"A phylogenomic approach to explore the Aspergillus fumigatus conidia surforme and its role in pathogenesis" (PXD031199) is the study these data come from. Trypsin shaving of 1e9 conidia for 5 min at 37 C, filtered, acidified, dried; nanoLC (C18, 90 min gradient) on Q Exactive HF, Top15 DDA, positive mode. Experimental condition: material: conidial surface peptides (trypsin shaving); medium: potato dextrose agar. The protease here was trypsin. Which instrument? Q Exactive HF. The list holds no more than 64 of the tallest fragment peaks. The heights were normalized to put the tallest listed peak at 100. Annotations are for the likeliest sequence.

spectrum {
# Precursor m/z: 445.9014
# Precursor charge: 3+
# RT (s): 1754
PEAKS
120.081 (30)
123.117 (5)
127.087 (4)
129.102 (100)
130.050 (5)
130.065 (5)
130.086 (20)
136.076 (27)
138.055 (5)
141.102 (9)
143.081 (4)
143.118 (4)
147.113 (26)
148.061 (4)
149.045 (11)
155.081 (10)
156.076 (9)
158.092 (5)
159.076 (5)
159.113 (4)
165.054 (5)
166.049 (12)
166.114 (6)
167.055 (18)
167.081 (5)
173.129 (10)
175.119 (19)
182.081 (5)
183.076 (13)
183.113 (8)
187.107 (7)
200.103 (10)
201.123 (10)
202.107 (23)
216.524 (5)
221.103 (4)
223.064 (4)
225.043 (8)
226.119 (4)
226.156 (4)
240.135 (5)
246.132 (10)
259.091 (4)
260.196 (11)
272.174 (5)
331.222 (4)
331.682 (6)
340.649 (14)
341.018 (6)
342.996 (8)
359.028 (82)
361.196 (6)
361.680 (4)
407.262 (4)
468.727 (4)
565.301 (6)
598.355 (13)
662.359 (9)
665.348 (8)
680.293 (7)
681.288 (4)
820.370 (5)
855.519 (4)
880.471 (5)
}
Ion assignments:
immonium F 120.081
y1-H2O 129.102
y1-NH3 130.086
y1 147.113
b2-NH3 183.076
b2 200.103
y2 260.196
y3 407.262
y5 665.348
y7 880.471
Putative peptide: AQAANSKEEFLK, possible, 50%; alternatively AQAANSKEEFIK, possible, 50%
Observed mass: 1334.682 Da